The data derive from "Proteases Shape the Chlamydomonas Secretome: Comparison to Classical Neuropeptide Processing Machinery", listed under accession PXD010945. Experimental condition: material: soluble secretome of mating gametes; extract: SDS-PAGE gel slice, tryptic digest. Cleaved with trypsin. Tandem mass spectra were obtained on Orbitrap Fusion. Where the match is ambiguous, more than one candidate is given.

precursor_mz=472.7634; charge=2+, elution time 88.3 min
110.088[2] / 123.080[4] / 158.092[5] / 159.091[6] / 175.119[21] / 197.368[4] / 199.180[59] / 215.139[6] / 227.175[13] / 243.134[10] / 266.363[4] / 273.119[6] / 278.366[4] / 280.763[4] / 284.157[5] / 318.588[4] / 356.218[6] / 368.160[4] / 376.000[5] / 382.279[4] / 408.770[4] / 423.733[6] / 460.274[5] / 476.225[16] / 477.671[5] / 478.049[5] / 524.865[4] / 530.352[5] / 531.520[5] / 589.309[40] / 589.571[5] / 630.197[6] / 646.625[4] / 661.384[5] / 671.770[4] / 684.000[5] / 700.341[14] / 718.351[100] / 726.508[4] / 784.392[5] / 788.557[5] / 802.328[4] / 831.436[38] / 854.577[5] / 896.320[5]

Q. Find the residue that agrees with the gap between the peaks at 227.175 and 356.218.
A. The spacing of 129.043 matches glutamate (E), whose residue mass is 129.043.

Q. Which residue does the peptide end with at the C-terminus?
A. Arginine, i.e. R.

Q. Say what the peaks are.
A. 158.092 -> y1-NH3, 159.091 -> imm(W), 175.119 -> y1, 199.180 -> a2, 215.139 -> int LE-CO, 227.175 -> b2, 243.134 -> int LE, 273.119 -> y2-NH3, 356.218 -> b3, 476.225 -> y3, 589.309 -> y4, 700.341 -> y5-H2O, 718.351 -> y5, 831.436 -> y6

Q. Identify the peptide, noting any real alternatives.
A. ILELWDR - 99%

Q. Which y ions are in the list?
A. y1, y3, y4, y5 and y6.

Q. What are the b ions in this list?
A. b2 and b3.